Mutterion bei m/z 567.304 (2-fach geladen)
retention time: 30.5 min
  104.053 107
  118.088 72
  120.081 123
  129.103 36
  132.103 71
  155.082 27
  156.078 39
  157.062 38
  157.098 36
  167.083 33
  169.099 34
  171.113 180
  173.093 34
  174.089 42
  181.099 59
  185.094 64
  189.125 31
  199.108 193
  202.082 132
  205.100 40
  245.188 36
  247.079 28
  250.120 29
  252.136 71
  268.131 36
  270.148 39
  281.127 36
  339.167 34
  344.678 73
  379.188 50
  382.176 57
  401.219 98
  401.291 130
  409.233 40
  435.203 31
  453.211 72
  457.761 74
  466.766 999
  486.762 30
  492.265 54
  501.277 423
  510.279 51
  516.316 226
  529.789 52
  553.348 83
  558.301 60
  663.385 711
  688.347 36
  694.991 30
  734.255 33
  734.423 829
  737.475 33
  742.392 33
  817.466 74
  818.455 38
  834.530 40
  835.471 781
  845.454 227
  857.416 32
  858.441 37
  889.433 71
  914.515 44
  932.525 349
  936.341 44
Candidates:
- GGSPTAFDRIL 0.99
Modified residues: none | Bonds covered: 9 of 10 | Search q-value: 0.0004 | Protein match: ATP-dependent 6-phosphofructokinase (pfkA, A0A1M6DFJ2) | Precursor neutral mass: 1132.593 Da | Residues whose order the peaks leave open: none
Fragment matches:
466.77  y(8)++
734.42  y(6)
835.47  y(7)
663.39  y(5)
501.28  y(9)-H2O++
932.53  y(8)
516.32  y(4)
199.11  internal PT
171.11  internal PT-CO
202.08  b(3)
401.29  y(3)
120.08  F immonium
457.76  y(8)-H2O++
817.47  y(7)-H2O
453.21  b(6)-H2O
132.10  y(1)
252.14  internal PTA-H2O
185.09  internal SP
558.30  prec-H2O++
181.10  internal PT-H2O
382.18  b(5)-H2O
529.79  y(10)-H2O++
510.28  y(9)++
914.52  y(8)-H2O
174.09  a(3)
409.23  y(7)-H2O++
270.15  internal PTA
245.19  y(2)
281.13  b(4)-H2O
157.10  internal SP-CO
688.35  internal PTAFDR
173.09  internal TA
167.08  internal SP-H2O
155.08  internal TA-H2O

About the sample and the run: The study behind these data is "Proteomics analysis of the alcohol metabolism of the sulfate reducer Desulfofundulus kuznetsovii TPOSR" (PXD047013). Sample: Desulfofundulus sp. TPOSR. Recorded for this sample: strain: TPOSR (DSM 110707); genome: GCF_011393055.1; material: cells; time: mid-exponential phase. Cleavage enzyme: trypsin. Instrument = Orbitrap Exploris 480; fragmentation = HCD.